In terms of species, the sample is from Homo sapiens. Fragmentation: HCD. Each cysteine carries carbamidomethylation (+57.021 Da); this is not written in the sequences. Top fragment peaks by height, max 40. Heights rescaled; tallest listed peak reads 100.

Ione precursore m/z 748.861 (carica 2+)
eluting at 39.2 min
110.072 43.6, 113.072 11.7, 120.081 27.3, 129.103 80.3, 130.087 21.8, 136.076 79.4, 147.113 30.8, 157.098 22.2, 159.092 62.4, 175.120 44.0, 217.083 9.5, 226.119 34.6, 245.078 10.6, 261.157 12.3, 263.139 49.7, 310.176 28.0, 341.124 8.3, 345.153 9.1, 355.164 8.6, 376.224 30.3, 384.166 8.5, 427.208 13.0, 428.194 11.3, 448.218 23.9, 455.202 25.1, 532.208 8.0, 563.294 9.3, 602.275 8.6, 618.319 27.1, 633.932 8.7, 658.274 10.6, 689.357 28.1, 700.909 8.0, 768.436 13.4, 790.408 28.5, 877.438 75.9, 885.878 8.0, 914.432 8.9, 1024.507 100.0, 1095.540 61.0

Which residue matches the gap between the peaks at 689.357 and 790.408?
Peak-to-peak difference 101.051; matches threonine (T), residue mass 101.048.

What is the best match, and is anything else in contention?
1. AGSWAFSTAAVASDR (confident)

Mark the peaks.
1024.51	y_10
877.44	y_9
159.09	immonium W
1095.54	y_11
175.12	y_1
790.41	y_8
689.36	y_7
120.08	immonium F
618.32	y_6
455.20	b_5-H2O
448.22	y_4
345.15	internal-SWA
602.28	b_6-H2O
384.17	b_4-H2O

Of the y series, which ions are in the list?
y1, y4, y6, y7, y8, y9, y10 and y11.

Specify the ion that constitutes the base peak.
The peak at m/z 1024.507 belongs to y_10, i.e. the last 10 residues (FSTAAVASDR), charge 1+.